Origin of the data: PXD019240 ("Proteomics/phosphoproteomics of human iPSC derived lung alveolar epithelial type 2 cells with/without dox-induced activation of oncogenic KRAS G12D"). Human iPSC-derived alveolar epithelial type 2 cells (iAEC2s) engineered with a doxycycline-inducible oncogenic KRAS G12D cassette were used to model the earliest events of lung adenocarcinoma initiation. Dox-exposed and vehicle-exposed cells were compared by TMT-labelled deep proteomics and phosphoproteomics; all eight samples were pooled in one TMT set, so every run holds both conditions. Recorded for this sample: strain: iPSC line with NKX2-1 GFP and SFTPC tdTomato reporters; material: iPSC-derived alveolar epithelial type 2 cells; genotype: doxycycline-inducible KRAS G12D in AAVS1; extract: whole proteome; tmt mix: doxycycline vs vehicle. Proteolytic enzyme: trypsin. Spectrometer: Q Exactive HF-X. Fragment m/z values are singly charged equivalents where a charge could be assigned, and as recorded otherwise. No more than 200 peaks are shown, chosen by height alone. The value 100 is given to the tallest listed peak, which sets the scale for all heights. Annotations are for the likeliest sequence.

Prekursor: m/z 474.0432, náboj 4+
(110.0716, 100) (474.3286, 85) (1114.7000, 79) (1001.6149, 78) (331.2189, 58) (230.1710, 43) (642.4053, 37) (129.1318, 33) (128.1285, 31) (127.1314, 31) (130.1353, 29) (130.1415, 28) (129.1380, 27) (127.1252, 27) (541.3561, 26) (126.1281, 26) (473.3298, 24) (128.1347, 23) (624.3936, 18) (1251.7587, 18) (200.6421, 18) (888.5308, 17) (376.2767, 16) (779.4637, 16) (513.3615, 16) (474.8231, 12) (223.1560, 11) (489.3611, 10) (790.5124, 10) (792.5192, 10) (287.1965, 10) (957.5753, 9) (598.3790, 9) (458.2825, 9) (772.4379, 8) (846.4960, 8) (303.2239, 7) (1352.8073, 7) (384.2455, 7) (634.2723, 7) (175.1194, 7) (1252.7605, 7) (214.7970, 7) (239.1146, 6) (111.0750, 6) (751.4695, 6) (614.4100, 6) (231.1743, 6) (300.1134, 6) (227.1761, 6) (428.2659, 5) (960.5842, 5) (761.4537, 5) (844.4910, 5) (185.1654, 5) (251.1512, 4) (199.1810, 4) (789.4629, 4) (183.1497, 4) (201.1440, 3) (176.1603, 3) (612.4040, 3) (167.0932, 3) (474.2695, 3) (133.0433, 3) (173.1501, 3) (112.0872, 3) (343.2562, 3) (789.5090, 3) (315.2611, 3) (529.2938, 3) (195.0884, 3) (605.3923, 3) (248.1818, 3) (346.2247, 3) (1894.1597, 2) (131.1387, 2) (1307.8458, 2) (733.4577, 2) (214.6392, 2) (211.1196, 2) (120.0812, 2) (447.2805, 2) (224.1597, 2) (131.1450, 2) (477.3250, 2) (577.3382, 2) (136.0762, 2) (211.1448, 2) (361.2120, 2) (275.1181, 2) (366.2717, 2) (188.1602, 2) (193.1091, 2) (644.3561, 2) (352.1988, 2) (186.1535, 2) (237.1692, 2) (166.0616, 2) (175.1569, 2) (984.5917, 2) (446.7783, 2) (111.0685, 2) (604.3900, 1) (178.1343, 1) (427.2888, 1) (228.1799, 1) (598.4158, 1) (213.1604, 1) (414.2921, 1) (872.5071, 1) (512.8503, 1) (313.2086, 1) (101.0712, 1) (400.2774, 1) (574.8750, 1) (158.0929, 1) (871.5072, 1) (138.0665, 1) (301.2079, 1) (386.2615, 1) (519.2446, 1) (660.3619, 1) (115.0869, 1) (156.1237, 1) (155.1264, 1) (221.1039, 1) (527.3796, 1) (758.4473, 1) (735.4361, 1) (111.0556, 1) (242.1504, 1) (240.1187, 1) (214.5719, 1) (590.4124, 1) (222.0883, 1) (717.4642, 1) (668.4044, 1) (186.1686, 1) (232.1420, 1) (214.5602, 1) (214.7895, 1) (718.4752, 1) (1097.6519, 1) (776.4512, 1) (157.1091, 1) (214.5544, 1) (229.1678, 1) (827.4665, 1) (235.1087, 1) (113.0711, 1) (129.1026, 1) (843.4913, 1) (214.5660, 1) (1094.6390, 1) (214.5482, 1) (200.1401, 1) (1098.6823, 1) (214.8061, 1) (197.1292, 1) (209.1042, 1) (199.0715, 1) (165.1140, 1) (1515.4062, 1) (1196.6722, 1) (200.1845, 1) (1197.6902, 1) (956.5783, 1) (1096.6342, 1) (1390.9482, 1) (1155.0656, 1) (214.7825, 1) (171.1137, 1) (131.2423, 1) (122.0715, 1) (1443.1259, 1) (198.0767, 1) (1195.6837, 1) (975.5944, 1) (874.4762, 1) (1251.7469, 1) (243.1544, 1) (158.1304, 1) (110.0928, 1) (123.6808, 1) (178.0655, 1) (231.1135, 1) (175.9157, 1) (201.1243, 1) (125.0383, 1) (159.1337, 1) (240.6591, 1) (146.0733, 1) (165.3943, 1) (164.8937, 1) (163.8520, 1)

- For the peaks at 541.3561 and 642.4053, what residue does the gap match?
  Measured gap 101.0492 versus residue mass 101.0477: a match to threonine (T).

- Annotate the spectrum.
  110.0716 imm. H | 112.0872 imm. R-NH3 | 126.1281 reporter | 127.1252 reporter | 127.1314 reporter | 128.1285 reporter | 128.1347 reporter | 129.1318 reporter | 129.1380 reporter | 130.1353 reporter | 130.1415 reporter | 131.1387 reporter | 131.1450 reporter | 133.0433 imm. C(cam) | 183.1497 int PI-CO | 185.1654 int LV-CO | 186.1686 int LV-CO iso1 | 199.1810 int IL-CO | 200.1845 int IL-CO iso1 | 211.1196 int TH-CO | 211.1448 int PI | 213.1604 int LV | 221.1039 int TH-H2O | 223.1560 int HI-CO | 224.1597 int HI-CO iso1 | 227.1761 int IL | 228.1799 int IL iso1 | 230.1710 intact tag | 231.1743 intact tag iso1 | 237.1692 y2 2+ | 239.1146 int TH | 240.1187 int TH iso1 | 251.1512 int HI | 303.2239 a1 | 331.2189 b1 | 352.1988 int ITH | 376.2767 y1 | 400.2774 a2 | 446.7783 b6 2+ | 513.3615 a3 | 529.2938 int LVC[+57.0215]R | 541.3561 b3 | 612.4040 y3-NH3 | 614.4100 a4 | 624.3936 b4-H2O | 642.4053 b4 | 751.4695 a5 | 761.4537 b5-H2O | 772.4379 y4-NH3 | 779.4637 b5 | 789.4629 y4 | 871.5072 y5-NH3 | 872.5071 y5-NH3 iso1 | 888.5308 y5 | 984.5917 y6-NH3 | 1001.6149 y6 | 1114.7000 y7 | 1251.7587 y8 | 1252.7605 y8 iso1 | 1352.8073 y9

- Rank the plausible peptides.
  [+229.1629]-TPITHILVC[+57.0215]RPK[+229.1629] - confident, 99%

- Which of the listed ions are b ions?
  b1, b3, b4, b5 and b6.

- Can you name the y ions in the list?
  y1, y2, y4, y5, y6, y7, y8 and y9.

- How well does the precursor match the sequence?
  Referenced to the computed m/z of 474.0432, the error is +0.1 ppm.